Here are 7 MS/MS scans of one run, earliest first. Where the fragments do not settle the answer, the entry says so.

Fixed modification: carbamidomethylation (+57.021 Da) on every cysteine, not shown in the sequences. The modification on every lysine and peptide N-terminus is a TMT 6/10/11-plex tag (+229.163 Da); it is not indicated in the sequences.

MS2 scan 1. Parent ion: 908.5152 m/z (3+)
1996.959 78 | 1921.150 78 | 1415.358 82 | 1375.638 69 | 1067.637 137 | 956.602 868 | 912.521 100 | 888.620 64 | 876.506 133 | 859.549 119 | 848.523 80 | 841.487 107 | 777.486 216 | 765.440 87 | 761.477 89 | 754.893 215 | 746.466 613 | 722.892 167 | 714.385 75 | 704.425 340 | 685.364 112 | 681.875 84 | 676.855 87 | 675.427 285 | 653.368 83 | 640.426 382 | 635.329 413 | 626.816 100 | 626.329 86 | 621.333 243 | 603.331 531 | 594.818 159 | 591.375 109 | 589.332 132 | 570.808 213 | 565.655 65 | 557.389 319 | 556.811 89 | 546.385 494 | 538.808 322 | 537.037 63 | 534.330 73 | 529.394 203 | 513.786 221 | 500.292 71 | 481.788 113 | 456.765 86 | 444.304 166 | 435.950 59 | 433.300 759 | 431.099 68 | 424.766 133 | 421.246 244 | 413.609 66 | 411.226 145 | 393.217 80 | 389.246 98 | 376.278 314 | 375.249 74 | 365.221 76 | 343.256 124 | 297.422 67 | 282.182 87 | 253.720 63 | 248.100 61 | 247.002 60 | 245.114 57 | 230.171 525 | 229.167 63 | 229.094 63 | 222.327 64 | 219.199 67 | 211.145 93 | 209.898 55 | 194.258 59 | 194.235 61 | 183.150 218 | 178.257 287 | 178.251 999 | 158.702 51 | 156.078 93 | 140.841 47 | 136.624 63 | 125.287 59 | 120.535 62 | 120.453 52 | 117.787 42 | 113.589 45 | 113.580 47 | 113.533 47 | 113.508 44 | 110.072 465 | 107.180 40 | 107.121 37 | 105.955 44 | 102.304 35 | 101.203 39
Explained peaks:
y1 +K: 376.278
y2 +G: 433.300
y3 +I: 546.385
y4 +E: 675.427
y5 +A: 746.466
y6 +I: 859.549
y7 +P: 956.602
b1 +I: 343.256
b2 +T: 444.304
b3 +I: 557.389
b4 +M(+15.99): 704.425
b5 +H: 841.487
b5(2+): 421.246
b6 +A: 912.521
b6(2+): 456.765
b7(2+) +N: 513.786
b8(2+) +N: 570.808
b9(2+) +E: 635.329
y5-NH3(2+): 365.221
y8-NH3: 1067.637
b4-CH4SO: 640.426
b5-CH4SO: 777.486
b6-CH4SO: 848.523
b9-H2O(2+): 626.329
b9-NH3(2+): 626.816
b12-H2O(2+): 754.893
a3: 529.394
internal-PI-CO: 183.150
internal-PI: 211.145
internal-NN: 229.094
internal-PIA: 282.182
internal-PIAE: 411.226
H immonium: 110.072
tag ion: 230.171
Interpretation: ITIM(+15.99)HANNEVGTIQPIAEIGK
ID confidence: 99%
Also possible: -
Cleavages seen: 16 of 20

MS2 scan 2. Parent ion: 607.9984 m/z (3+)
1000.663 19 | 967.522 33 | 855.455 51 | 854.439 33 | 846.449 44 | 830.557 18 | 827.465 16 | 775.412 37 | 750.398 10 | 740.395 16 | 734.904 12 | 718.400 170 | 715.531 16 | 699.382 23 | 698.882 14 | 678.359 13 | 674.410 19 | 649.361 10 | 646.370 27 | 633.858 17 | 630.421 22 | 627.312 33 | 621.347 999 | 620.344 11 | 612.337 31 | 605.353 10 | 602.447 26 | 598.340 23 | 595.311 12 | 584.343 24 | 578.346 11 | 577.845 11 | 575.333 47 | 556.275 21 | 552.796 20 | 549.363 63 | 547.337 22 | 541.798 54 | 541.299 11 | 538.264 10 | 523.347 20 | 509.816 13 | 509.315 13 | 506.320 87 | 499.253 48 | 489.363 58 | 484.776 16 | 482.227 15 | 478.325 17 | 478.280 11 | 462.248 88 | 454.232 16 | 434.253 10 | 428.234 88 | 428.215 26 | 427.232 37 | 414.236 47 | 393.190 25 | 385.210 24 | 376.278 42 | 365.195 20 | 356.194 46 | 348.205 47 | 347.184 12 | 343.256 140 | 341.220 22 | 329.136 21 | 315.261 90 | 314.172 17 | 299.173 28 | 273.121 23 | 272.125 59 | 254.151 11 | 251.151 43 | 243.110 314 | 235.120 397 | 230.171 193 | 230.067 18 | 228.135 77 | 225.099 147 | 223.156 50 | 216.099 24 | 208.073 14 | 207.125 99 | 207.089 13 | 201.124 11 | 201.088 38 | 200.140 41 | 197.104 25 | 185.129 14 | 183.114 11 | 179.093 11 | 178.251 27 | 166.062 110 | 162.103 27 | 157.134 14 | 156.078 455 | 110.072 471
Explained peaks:
y1 +H: 156.078
y2 +S: 243.110
y3 +I: 356.194
y4 +A: 427.232
y5 +E: 556.275
y6 +A: 627.312
y7 +I: 740.395
y8 +N: 854.439
y9 +I: 967.522
y10(2+) +H: 552.796
b1 +I: 343.256
b2 +Y: 506.320
b3 +D: 621.347
b4 +P: 718.400
b5 +H: 855.455
b5(2+): 428.234
b6(2+) +I: 484.776
b7(2+) +N: 541.798
b8(2+) +I: 598.340
b9(2+) +A: 633.858
y2-H2O: 225.099
y5-H2O: 538.264
a1: 315.261
a2: 478.325
a5: 827.465
internal-IA-CO: 157.134
internal-IS-H2O: 183.114
internal-IA: 185.129
internal-IN-CO: 200.140
internal-AE: 201.088
internal-IS: 201.124
internal-PH-CO: 207.125
internal-HI-CO: 223.156
internal-IN: 228.135
internal-PH: 235.120
internal-HI: 251.151
internal-AEA: 272.125
internal-NIA: 299.173
internal-IAE: 314.172
internal-INI: 341.220
internal-PHI: 348.205
internal-HIN: 365.195
internal-IAEA: 385.210
internal-NIAE: 428.215
internal-PHIN: 462.248
internal-HINI: 478.280
internal-PHINI: 575.333
internal-PHINIA: 646.370
H immonium: 110.072
tag ion: 230.171
Interpretation: IYDPHINIAEAISH
ID confidence: 99%
Also possible: -
Cleavages seen: 13 of 13

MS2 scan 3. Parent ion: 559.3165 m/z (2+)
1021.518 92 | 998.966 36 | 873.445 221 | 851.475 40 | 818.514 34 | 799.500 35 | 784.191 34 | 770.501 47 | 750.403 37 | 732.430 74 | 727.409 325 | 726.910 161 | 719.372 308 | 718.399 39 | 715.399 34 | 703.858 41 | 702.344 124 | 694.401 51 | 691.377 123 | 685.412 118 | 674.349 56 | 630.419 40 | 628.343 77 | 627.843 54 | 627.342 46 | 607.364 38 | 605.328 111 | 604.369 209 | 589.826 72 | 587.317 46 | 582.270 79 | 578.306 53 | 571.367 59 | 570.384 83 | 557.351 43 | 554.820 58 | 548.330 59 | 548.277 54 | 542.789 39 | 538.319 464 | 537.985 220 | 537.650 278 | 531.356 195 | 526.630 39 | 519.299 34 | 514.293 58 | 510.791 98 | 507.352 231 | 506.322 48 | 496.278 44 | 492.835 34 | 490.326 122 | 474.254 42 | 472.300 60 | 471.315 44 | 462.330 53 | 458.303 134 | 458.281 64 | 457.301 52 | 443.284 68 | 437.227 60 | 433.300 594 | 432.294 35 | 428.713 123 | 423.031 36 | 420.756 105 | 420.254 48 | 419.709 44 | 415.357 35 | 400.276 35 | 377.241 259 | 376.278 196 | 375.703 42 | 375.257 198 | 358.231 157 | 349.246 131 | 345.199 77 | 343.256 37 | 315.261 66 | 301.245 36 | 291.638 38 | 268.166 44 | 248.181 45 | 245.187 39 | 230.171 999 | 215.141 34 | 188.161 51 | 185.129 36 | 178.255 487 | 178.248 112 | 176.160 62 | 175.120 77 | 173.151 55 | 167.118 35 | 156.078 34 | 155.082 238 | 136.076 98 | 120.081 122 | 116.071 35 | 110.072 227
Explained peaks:
y2 +LI: 245.187
b1 +Q: 358.231
b3 +W(+3.99)G: 605.328
b4 +N: 719.372
b6 +PG: 873.445
y5-NH3: 496.278
b3-H2O: 587.317
b4-NH3: 702.344
a4: 691.377
tag ion: 230.171
Interpretation: QW(+3.99)GNPGLI
ID confidence: 35%
Also possible: -

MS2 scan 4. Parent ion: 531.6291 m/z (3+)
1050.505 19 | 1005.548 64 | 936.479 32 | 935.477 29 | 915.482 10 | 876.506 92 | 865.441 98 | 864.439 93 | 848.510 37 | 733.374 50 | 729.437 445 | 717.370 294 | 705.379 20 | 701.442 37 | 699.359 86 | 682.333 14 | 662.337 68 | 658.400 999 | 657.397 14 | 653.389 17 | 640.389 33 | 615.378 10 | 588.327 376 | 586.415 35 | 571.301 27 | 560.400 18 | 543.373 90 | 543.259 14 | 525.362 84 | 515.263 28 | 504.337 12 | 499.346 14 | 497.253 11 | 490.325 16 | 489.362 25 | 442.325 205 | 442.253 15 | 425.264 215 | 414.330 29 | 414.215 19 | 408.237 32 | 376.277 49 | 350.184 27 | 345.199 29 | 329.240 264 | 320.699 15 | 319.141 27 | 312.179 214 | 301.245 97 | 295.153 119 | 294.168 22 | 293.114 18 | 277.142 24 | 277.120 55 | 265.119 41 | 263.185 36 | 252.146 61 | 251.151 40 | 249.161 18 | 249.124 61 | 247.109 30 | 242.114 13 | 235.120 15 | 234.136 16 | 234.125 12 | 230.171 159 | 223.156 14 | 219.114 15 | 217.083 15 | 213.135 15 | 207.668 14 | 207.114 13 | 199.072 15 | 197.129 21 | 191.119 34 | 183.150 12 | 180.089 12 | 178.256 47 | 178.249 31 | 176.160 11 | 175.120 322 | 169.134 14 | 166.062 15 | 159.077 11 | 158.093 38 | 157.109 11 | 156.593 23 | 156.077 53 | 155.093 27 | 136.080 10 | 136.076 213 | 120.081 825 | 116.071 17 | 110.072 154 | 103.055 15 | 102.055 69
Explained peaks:
y1 +R: 175.120
y2 +H: 312.179
y2(2+): 156.593
y3 +L: 425.264
y3(2+): 213.135
y4 +Y: 588.327
y5 +E: 717.370
y6 +F: 864.439
y7 +A: 935.477
y8 +D: 1050.505
b1 +V: 329.240
b2 +I: 442.325
b3 +T: 543.373
b4 +D: 658.400
b5 +A: 729.437
b6 +F: 876.506
b7 +E: 1005.548
y1-H2O: 157.109
y1-NH3: 158.093
y2-H2O: 294.168
y2-NH3: 295.153
y3-NH3: 408.237
y4-NH3: 571.301
y5-H2O: 699.359
y5-H2O(2+): 350.184
b3-H2O: 525.362
b4-H2O: 640.389
a1: 301.245
a2: 414.330
a5: 701.442
a6: 848.510
internal-AF-CO: 191.119
internal-TD-H2O: 199.072
internal-TD: 217.083
internal-AF: 219.114
internal-LH-CO: 223.156
internal-FE-CO: 249.124
internal-LH: 251.151
internal-EY-CO: 265.119
internal-FE: 277.120
internal-EY: 293.114
internal-YLH: 414.215
internal-EYLH: 543.259
E immonium: 102.055
H immonium: 110.072
F immonium: 120.081
Y immonium: 136.076
tag ion: 230.171
y6 13C: 865.441
y7 13C: 936.479
Interpretation: VITDAFEYLHR
ID confidence: 99%
Also possible: -
Cleavages seen: 10 of 10

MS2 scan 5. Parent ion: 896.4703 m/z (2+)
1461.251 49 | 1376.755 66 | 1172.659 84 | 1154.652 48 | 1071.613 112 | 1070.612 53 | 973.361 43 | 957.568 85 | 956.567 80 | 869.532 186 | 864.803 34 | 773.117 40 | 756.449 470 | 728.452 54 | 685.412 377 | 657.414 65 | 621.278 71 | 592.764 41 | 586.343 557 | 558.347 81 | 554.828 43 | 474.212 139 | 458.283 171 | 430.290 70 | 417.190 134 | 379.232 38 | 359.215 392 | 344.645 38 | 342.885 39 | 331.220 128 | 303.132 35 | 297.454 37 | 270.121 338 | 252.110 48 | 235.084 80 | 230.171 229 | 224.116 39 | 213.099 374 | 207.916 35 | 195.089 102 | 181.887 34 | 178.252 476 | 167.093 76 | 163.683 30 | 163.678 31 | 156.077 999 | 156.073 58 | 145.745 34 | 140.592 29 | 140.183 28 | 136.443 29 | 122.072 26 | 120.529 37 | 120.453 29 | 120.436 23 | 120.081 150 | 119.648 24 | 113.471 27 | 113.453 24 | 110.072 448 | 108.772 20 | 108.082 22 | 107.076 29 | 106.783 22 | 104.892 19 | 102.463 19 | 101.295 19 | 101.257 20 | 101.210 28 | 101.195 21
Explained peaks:
y1 +H: 156.077
y2 +G: 213.099
y3 +G: 270.121
y4 +F: 417.190
y5 +G: 474.212
y6 +F: 621.278
b1 +E: 359.215
b2 +V: 458.283
b3 +Q: 586.343
b4 +V: 685.412
b5 +A: 756.449
b6 +L: 869.532
b7 +S: 956.567
b8 +N: 1070.612
y2-H2O: 195.089
y3-H2O: 252.110
a1: 331.220
a2: 430.290
a3: 558.347
a4: 657.414
a5: 728.452
internal-SNT: 303.132
H immonium: 110.072
F immonium: 120.081
tag ion: 230.171
b7 13C: 957.568
Interpretation: EVQVALSNTFGFGGH
ID confidence: 99%
Also possible: -
Cleavages seen: 14 of 14

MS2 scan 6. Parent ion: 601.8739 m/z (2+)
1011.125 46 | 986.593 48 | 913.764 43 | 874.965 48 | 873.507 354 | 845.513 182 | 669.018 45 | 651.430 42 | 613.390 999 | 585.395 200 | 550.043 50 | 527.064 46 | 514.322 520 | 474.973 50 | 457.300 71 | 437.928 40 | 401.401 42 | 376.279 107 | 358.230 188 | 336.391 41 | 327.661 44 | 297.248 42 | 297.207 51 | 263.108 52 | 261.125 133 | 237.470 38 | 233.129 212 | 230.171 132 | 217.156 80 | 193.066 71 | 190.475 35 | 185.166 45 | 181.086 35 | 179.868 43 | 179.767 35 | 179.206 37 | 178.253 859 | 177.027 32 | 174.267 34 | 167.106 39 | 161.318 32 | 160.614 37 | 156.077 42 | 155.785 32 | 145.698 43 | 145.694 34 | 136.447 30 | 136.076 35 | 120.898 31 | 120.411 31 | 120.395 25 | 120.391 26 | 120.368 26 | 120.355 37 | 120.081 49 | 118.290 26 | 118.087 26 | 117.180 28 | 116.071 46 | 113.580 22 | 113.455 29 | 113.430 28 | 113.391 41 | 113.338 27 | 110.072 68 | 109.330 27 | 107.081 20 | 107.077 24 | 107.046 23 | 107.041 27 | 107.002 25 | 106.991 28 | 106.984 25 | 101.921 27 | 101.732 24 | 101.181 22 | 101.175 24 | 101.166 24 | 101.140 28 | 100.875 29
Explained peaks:
y1 +V: 118.087
y2 +V: 217.156
y8: 845.513
b1 +Q: 358.230
b2 +V: 457.300
b3 +G: 514.322
b4 +V: 613.390
b6 +PY: 873.507
b7 +I: 986.593
a4: 585.395
Y immonium: 136.076
tag ion: 230.171
Interpretation: QVGVPYIVV
ID confidence: 99%
Also possible: -
Cleavages seen: 7 of 8

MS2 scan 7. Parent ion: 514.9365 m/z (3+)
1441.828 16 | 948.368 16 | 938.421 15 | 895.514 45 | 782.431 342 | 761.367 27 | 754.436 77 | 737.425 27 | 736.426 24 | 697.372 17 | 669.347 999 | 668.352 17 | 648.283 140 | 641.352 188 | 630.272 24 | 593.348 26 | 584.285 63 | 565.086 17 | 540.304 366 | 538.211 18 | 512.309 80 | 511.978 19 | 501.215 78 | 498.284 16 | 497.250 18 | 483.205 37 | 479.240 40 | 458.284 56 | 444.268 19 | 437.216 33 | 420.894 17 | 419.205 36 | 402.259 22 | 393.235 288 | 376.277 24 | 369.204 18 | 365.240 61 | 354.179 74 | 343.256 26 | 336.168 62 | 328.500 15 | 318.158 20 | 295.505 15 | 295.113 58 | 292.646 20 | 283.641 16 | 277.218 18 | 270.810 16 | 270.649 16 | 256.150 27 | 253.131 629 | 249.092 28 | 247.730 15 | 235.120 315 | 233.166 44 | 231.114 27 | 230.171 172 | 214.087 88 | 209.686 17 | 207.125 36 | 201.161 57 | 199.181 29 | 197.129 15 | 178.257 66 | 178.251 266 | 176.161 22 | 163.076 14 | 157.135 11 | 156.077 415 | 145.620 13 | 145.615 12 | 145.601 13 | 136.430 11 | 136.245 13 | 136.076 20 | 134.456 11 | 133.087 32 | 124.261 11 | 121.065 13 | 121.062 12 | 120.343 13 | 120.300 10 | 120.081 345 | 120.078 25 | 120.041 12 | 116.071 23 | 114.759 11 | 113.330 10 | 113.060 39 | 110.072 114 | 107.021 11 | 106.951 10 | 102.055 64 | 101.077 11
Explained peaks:
y1 +H: 156.077
y2 +P: 253.131
y3 +T: 354.179
y4 +M(+15.99): 501.215
y5 +F: 648.283
y6 +L: 761.367
b1 +Y: 393.235
b2 +F: 540.304
b3 +E: 669.347
b4 +L: 782.431
b5 +L: 895.514
y2-H2O: 235.120
y3-H2O: 336.168
y4-CH4SO: 437.216
y4-H2O: 483.205
y5-CH4SO: 584.285
y5-H2O: 630.272
y6-CH4SO: 697.372
a1: 365.240
a2: 512.309
a3: 641.352
a4: 754.436
internal-M(+15.99)T: 249.092
internal-FM(+15.99): 295.113
E immonium: 102.055
H immonium: 110.072
F immonium: 120.081
Y immonium: 136.076
tag ion: 230.171
Interpretation: YFELLFM(+15.99)TPH
ID confidence: 99%
Also possible: -
Cleavages seen: 9 of 9

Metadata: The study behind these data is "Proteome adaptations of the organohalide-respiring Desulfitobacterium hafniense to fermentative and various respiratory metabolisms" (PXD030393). This one is from Desulfitobacterium hafniense DCB-2. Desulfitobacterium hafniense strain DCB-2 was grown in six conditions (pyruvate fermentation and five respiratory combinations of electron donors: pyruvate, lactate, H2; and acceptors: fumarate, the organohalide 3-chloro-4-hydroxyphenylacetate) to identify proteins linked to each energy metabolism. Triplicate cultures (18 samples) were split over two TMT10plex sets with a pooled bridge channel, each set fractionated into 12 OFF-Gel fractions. Peptides were generated by digestion with trypsin. Acquired on Orbitrap Fusion Lumos with HCD.